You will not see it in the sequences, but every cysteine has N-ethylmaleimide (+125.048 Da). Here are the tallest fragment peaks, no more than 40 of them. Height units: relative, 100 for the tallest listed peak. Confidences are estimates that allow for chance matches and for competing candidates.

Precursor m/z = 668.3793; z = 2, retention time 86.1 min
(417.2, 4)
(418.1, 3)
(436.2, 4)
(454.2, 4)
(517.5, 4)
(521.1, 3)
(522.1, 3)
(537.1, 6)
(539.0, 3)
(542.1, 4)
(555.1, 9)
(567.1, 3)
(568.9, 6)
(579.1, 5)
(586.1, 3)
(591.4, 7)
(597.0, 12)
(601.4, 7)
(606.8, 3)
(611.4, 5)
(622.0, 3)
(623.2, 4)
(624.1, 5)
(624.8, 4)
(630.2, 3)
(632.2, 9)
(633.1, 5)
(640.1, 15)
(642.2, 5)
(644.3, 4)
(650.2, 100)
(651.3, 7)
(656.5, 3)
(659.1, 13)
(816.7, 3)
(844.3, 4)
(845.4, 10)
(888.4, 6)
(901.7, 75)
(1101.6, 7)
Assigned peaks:
ion	m/z
y5	517.5
y9	901.7
y11	1101.6
precursor-H2O(2+)	659.1
Call: YASIGDVIVATVK
Confidence: 99%
Mods: none
Elemental formula: C61H102N14O19
Calculated mass: 1334.7446 Da
Precursor mass error: -0.4 ppm
Matched intensity: 26%
Backbone bonds with an ion: 3 of 12
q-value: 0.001
Precursor neutral mass: 1334.744 Da
Order not fixed by the main ion series: Y1-A2, S3-I4, G5-I8, V9-K13

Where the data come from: Proteins were cut into peptides with trypsin. Instrument: Orbitrap Fusion Lumos (fragmentation by CID). Fragment masses are of low resolution, good to about 0.5 m/z.